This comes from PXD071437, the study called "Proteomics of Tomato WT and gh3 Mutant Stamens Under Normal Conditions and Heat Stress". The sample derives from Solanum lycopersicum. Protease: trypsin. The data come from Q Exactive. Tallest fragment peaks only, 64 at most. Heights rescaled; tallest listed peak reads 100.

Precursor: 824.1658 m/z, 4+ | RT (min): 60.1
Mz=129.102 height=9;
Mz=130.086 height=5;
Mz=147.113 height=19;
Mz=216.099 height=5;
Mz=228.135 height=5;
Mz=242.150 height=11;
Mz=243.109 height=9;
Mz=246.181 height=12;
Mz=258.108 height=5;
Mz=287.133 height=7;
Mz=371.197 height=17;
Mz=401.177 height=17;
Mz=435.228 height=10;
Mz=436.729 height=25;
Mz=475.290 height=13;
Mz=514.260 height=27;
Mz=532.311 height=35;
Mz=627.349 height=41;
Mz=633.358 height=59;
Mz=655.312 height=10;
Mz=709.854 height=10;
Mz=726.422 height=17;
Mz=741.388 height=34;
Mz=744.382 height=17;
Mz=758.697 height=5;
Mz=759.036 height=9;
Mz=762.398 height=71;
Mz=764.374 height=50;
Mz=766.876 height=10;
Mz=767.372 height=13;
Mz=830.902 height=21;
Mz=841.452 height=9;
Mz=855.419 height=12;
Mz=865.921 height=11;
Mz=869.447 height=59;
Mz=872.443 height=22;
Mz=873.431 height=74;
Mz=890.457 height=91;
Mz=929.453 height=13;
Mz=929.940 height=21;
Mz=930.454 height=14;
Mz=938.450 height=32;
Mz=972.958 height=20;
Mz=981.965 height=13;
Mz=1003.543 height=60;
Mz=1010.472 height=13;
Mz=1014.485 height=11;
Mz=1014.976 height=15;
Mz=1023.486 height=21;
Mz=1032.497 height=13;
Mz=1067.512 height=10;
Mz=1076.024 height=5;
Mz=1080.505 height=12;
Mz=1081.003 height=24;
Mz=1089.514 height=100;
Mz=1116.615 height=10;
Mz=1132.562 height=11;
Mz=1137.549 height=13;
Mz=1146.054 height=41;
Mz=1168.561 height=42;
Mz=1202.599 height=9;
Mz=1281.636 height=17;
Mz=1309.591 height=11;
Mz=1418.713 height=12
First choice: REDLLNQPSDIHNQSQSTNLLQETGTQVK (confident)
Mods: none
Molecular formula: C136H225N43O52
Precursor mass error: +1.7 ppm
Explained intensity: 89%
Protein match: C3H1-type domain-containing protein (A0A3Q7FUD9)
Location: 23-51
Taxon: Solanum lycopersicum
Measured neutral mass: 3292.634 Da
Ion assignments:
147.113: y1
246.181: y2
475.290: y4
532.311: y5
633.358: y6
762.398: y7
890.457: y8
1003.543: y9
1116.615: y10
401.177: b3
514.260: b4
627.349: b5
741.388: b6
371.197: b6++
869.447: b7
435.228: b7++
1168.561: b10
1281.636: b11
1418.713: b12
709.854: b12++
766.876: b13++
830.902: b14++
938.450: b16++
981.965: b17++
1032.497: b18++
1089.514: b19++
1146.054: b20++
764.374: b20+++
1202.599: b21++
129.102: y1-H2O
130.086: y1-NH3
744.382: y7-H2O
872.443: y8-H2O
873.431: y8-NH3
436.729: y8-H2O++
929.453: b16-H2O++
929.940: b16-NH3++
972.958: b17-H2O++
1023.486: b18-H2O++
1080.505: b19-H2O++
1081.003: b19-NH3++
1137.549: b20-NH3++
841.452: a7
216.099: QS internal
228.135: LN internal
242.150: LQ internal
243.109: NQ internal
258.108: QE internal
287.133: GTQ internal
767.372: b13++ isotope